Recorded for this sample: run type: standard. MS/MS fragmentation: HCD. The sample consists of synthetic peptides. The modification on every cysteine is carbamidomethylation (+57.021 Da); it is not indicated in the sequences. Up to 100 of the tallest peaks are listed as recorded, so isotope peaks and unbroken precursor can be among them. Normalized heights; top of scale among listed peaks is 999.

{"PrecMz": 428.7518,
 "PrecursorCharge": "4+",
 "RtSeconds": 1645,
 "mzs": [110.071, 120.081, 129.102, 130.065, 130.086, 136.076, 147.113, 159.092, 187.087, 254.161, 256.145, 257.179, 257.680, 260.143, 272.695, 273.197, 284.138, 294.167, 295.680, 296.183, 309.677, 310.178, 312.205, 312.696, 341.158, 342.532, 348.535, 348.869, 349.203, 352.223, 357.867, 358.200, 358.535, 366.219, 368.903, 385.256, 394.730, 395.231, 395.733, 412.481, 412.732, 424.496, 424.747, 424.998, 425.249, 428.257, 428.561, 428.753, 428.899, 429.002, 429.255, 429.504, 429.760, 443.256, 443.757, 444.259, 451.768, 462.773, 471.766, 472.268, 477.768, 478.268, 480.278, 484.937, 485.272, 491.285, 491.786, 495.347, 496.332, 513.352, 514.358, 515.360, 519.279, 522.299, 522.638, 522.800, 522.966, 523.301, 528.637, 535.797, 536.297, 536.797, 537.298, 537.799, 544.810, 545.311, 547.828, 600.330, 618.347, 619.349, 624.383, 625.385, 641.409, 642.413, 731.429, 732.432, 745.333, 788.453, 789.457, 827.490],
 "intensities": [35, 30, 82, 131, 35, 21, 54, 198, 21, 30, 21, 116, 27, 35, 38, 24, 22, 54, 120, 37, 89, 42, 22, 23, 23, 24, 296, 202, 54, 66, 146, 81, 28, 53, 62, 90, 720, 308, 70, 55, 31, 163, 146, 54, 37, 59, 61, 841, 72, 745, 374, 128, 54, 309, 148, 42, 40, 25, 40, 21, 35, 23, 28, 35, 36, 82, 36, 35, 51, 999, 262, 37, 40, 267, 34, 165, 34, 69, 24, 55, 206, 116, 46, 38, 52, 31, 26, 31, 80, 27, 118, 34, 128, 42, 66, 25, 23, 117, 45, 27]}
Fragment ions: Imm-H at 110.071 | y1-H2O at 129.102 | y1-NH3 at 130.086 | y1 at 147.113 | Imm-W at 159.092 | int. RP at 254.161 | int. PW-CO at 256.145 | y4²⁺ at 257.179 | y4²⁺ iso1 at 257.680 | b4²⁺ at 260.143 | int. PW at 284.138 | b2 at 294.167 | b5²⁺ at 309.677 | b5²⁺ iso1 at 310.178 | y5-NH3²⁺ at 312.696 | int. GPW at 341.158 | b9³⁺ at 357.867 | b9³⁺ iso1 at 358.200 | b9³⁺ iso2 at 358.535 | b6²⁺ at 366.219 | b7²⁺ at 394.730 | b7²⁺ iso1 at 395.231 | b7²⁺ iso2 at 395.733 | parent-NH3⁴⁺ at 424.496 | parent-NH3⁴⁺ iso1 at 424.747 | parent-NH3⁴⁺ iso2 at 424.998 | parent-NH3⁴⁺ iso3 at 425.249 | parent⁴⁺ at 428.753 | parent⁴⁺ iso1 at 429.002 | parent⁴⁺ iso2 at 429.255 | parent⁴⁺ iso3 at 429.504 | b8²⁺ at 443.256 | b8²⁺ iso1 at 443.757 | b8²⁺ iso2 at 444.259 | y7²⁺ at 462.773 | b12³⁺ at 484.937 | b12³⁺ iso1 at 485.272 | y8²⁺ at 491.285 | y8²⁺ iso1 at 491.786 | y4 at 513.352 | y4 iso1 at 514.358 | y4 iso2 at 515.360 | b4 at 519.279 | b9²⁺ at 536.297 | b9²⁺ iso1 at 536.797 | b9²⁺ iso2 at 537.298 | b9²⁺ iso3 at 537.799 | y9²⁺ at 547.828 | b10²⁺ at 600.330 | b5 at 618.347 | b5 iso1 at 619.349 | y5-NH3 at 624.383 | y5-NH3 iso1 at 625.385 | y5 at 641.409 | y5 iso1 at 642.413 | b6 at 731.429 | b6 iso1 at 732.432 | b7 at 788.453 | b7 iso1 at 789.457 | y6 at 827.490
Top candidate: HRPQVIGPWQPRIK (confident)
Molecular formula: C79H126N26O17; Theoretical neutral mass: 1710.9794 Da; Error: -0.8 ppm; Share of listed intensity explained: 75%; Bond coverage: 10 of 13; Observed mass: 1710.978 Da